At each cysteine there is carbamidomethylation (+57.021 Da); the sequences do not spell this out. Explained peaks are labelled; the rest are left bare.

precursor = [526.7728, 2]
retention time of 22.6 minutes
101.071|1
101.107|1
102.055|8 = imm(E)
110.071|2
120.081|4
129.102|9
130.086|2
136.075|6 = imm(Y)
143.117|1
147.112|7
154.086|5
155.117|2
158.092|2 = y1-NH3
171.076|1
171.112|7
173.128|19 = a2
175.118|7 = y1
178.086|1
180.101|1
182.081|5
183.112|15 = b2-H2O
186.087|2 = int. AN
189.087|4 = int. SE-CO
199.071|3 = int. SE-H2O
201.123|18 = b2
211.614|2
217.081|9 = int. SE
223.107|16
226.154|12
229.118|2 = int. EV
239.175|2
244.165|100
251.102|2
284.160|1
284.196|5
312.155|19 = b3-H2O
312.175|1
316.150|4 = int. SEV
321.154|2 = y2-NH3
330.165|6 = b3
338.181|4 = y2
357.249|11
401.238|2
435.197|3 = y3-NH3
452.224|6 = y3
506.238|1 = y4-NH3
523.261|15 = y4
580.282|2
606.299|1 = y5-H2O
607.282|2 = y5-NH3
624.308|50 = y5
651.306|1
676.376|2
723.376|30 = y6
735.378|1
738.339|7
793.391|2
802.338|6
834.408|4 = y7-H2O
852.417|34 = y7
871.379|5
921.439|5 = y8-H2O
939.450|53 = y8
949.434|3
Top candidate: ISEVTANYR (high)
Elemental formula: C45H73N13O16
Matched intensity: 59%
Cleavages seen: 8 of 8
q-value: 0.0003
Protein: Transcriptional activator protein Pur-beta-like isoform X1 (LOC116306205, A0A6P8IY80)
Residues: 219-227
Measured neutral mass: 1051.531 Da
Order not shown by the fragments: none

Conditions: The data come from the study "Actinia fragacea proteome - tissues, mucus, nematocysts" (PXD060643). Sample source (organism): Actinia fragacea. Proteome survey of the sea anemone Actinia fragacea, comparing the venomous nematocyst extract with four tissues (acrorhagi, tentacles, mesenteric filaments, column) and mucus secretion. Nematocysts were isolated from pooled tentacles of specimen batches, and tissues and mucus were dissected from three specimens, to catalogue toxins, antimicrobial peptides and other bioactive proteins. Experimental condition: material: nematocysts; extract: SDT buffer protein extract, trypsin digest. The peptides come from proteins digested with trypsin. MS used: Q Exactive HF.